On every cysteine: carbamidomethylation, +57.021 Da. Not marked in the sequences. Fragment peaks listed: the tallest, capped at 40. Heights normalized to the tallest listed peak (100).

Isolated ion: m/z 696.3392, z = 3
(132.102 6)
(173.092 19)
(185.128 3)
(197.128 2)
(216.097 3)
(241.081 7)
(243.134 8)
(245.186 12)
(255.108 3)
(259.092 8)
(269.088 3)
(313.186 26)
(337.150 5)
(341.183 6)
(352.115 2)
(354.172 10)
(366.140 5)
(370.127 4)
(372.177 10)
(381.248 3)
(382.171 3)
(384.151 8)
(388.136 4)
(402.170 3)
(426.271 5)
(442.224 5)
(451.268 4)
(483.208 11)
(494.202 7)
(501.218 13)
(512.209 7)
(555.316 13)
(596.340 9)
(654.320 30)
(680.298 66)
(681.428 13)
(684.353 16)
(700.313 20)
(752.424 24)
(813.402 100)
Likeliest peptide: IAQLEEELEEEQGNTELI
Probability correct: 0.90
Modified residues: none | Formula: C88H143N21O37 | Theoretical neutral mass: 2085.9954 Da | Error: +0.2 ppm | Share of listed intensity explained: 42% | Bonds covered: 8 of 17 | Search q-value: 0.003 | Organism: Homo sapiens | Termini: one end was not made by the enzyme | Order not fixed by the main ion series: I1-A2, L8-E16
Matched peaks: {"132.102": "y1", "245.186": "y2", "185.128": "b2", "313.186": "b3", "426.271": "b4", "555.316": "b5", "684.353": "b6", "813.402": "b7", "370.127": "internal EEE-H2O", "372.177": "internal LEE", "388.136": "internal EEE", "501.218": "internal LEEE"}

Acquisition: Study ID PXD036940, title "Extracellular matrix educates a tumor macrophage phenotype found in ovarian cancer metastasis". Sample source (organism): Homo sapiens. Decellularized tissue sections; ECM enriched, solubilized in 8 M urea, reduced, alkylated, Lys-C and trypsin digested; label-free nanoUPLC-MS/MS (Orbitrap), Mascot search. Conditions of this sample: clinical group: ovarian cancer metastasis; extract: ECM enrichment, urea solubilization, trypsin digest. The peptides come from proteins digested with trypsin. Spectrometer: Q Exactive.